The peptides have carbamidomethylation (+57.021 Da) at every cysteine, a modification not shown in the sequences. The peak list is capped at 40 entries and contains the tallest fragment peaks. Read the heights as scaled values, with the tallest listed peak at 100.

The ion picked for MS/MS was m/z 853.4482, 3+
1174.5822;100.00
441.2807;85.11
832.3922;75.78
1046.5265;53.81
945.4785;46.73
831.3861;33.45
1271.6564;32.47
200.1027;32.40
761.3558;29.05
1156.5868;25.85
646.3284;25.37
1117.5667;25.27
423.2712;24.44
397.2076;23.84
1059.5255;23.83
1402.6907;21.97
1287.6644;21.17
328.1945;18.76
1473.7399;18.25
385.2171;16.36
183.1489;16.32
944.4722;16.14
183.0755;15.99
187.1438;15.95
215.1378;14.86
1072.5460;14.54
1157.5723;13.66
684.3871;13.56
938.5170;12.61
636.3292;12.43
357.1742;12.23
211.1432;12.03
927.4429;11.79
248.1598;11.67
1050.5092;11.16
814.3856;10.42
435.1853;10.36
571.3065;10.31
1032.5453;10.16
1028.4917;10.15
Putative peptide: AQKLPLADTFADIGATIADNFHTK
Confidence: confident, 99%
Mods: none | Chemical formula: C115H180N30O36 | Monoisotopic mass: 2557.3177 Da | Precursor neutral mass: 2557.323 Da
Fragment assignments: [(1174.5822, "y11+"), (441.2807, "b4+"), (832.3922, "y7+"), (1046.5265, "y9+"), (945.4785, "y8+"), (1271.6564, "b12+"), (200.1027, "b2+"), (761.3558, "y6+"), (646.3284, "y5+"), (1117.5667, "y10+"), (423.2712, "b4-H2O+"), (397.2076, "internal-PLAD"), (1059.5255, "y20++"), (1402.6907, "y13+"), (1287.6644, "y12+"), (328.1945, "b3+"), (1473.7399, "y14+"), (385.2171, "y3+"), (183.1489, "internal-LP-CO"), (183.0755, "b2-NH3+"), (187.1438, "internal-TI-CO"), (215.1378, "internal-TI"), (938.5170, "b9+"), (636.3292, "b12++"), (357.1742, "internal-ADIG"), (211.1432, "internal-LP"), (248.1598, "y2+"), (1050.5092, "y20-H2O++"), (814.3856, "y7-H2O+"), (435.1853, "internal-ADTF")]

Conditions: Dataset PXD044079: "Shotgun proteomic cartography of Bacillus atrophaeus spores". The sample was sourced from Bacillus atrophaeus ATCC 9372. The protease used was trypsin. The instrument in this experiment was Q Exactive HF.